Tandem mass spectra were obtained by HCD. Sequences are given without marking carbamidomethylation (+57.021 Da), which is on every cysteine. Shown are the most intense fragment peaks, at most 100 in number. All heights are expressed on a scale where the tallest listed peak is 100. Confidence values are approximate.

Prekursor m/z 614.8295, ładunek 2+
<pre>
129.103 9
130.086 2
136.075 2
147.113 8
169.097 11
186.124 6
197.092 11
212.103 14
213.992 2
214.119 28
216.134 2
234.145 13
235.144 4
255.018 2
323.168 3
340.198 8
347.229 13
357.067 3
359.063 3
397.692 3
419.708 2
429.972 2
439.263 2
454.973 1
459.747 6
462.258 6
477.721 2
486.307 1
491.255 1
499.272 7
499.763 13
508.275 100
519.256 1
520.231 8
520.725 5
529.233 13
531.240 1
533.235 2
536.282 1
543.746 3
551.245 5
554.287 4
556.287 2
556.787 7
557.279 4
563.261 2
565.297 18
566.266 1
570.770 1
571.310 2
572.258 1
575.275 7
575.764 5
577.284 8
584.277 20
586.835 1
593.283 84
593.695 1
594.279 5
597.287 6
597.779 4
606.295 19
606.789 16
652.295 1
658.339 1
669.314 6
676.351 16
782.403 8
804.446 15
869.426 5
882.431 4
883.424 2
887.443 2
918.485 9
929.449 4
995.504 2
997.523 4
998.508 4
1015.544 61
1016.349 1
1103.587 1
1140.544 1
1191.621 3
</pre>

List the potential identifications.
VNPNKVDDLSK (near certain)

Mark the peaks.
| m/z | ion |
|---|---|
| 508.275 | y9++ |
| 1015.544 | y9 |
| 214.119 | b2 |
| 565.297 | y10++ |
| 676.351 | y6 |
| 804.446 | y7 |
| 212.103 | int. NP |
| 234.145 | y2 |
| 499.763 | y9-NH3++ |
| 347.229 | y3 |
| 197.092 | b2-NH3 |
| 918.485 | y8 |
| 129.103 | y1-H2O |
| 577.284 | y5 |
| 147.113 | y1 |
| 340.198 | int. PNK |
| 499.272 | y9-H2O++ |
| 556.787 | y10-NH3++ |
| 186.124 | a2 |
| 459.747 | y8++ |
| 462.258 | y4 |
| 998.508 | y9-NH3 |
| 997.523 | y9-H2O |
| 882.431 | b8 |
| 216.134 | y2-H2O |
| 130.086 | y1-NH3 |
| 439.263 | int. PNKV |
| 556.287 | y10-H2O++ |
| 536.282 | b5-NH3 |
| 658.339 | y6-H2O |

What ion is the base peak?
m/z 508.275 = y9++; the last 9 residues (PNKVDDLSK), charge 2+.

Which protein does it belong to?
Gastrokine-1 (GKN1, Q9NS71), residues 123 to 133.

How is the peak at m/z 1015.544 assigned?
What appears at m/z 1015.544 is y9, namely the last 9 residues (PNKVDDLSK), charge 1+.